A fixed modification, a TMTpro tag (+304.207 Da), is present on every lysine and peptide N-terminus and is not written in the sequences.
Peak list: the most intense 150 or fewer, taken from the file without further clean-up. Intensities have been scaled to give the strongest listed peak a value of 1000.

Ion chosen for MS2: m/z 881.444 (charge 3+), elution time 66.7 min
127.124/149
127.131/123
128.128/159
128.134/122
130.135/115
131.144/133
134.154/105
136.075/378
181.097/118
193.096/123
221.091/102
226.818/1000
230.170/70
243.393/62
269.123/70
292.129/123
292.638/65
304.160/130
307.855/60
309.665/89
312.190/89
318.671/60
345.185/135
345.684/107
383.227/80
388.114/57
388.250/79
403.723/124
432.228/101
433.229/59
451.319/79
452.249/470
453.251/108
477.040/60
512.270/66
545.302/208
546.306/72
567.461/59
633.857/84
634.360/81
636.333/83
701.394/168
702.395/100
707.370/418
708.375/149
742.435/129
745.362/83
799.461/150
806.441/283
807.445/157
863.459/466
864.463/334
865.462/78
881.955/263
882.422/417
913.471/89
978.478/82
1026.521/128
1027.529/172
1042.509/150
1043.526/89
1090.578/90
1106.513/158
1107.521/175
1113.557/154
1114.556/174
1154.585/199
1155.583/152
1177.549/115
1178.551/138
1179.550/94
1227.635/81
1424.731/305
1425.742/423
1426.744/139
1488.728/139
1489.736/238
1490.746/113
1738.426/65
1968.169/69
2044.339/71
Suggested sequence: M[Oxidation]PSAVGYQPTLAEEM[Oxidation]GVLQER, 99%
PTMs: oxidation on M1 and oxidation on M15; Molecular formula: C107[13C]7H185N27[15N]2O38S2; Backbone bonds with an ion: 12 of 20; Precursor neutral mass: 2641.310 Da
Peak identities: [(127.124, "reporter ion"), (127.131, "reporter ion"), (128.128, "reporter ion"), (128.134, "reporter ion"), (130.135, "reporter ion"), (131.144, "reporter ion"), (134.154, "reporter ion"), (136.075, "Imm-Y"), (304.160, "y2"), (312.190, "internal PTL"), (383.227, "internal PTLA"), (452.249, "b1"), (453.251, "b1 M+1"), (512.270, "internal PTLAE"), (545.302, "y4"), (546.306, "y4 M+1"), (636.333, "b3"), (701.394, "y6"), (702.395, "y6 M+1"), (707.370, "b4"), (708.375, "b4 M+1"), (742.435, "b5-CH4SO"), (799.461, "b6-CH4SO"), (806.441, "b5"), (807.445, "b5 M+1"), (863.459, "b6"), (864.463, "b6 M+1"), (865.462, "b6 M+2"), (913.471, "y8-CH4SO"), (1026.521, "b7"), (1042.509, "y9-CH4SO"), (1090.578, "b8-CH4SO"), (1106.513, "y9"), (1107.521, "y9 M+1"), (1113.557, "y10-CH4SO"), (1114.556, "y10-CH4SO M+1"), (1154.585, "b8"), (1155.583, "b8 M+1"), (1177.549, "y10"), (1178.551, "y10 M+1"), (1179.550, "y10 M+2"), (1424.731, "y13-CH4SO"), (1425.742, "y13-CH4SO M+1"), (1426.744, "y13-CH4SO M+2"), (1488.728, "y13"), (1489.736, "y13 M+1"), (1490.746, "y13 M+2")]

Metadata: Protease for the digest: trypsin. MS/MS acquired on Orbitrap Fusion Lumos.